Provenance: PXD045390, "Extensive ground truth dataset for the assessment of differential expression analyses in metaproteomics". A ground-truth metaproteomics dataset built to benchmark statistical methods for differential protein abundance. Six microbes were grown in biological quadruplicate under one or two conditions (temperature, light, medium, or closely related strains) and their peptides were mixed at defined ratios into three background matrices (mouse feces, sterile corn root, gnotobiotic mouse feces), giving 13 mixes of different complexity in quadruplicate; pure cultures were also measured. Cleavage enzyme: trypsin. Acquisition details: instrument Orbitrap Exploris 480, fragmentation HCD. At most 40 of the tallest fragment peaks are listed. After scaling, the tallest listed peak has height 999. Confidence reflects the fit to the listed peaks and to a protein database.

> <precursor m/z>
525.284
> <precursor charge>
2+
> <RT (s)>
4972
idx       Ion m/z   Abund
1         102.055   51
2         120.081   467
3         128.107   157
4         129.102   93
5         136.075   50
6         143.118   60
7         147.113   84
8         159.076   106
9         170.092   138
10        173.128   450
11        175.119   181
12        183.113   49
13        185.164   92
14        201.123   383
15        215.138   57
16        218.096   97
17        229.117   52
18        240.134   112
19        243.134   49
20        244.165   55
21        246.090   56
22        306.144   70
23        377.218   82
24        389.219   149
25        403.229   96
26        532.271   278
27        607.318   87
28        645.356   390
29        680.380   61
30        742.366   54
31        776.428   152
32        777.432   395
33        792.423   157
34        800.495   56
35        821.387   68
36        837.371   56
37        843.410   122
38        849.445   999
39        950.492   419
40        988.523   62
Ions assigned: 102.055 (imm(E)), 120.081 (imm(F)), 159.076 (int TG), 173.128 (a2), 175.119 (y1), 183.113 (b2-H2O), 201.123 (b2), 215.138 (int LE-CO), 229.117 (int ID), 240.134 (b3-H2O), 243.134 (int LE), 306.144 (int TGF), 403.229 (y3), 532.271 (y4), 645.356 (y5), 792.423 (y6), 849.445 (y7), 950.492 (y8)
Potential peptides:
1) VTGFLEIDR, 0.99
Modifications: none
Formula: C47H76N12O15
Matched intensity: 66%
Bonds covered: 7 of 8
Neutral mass: 1048.553 Da
Order not shown by the fragments: I7-D8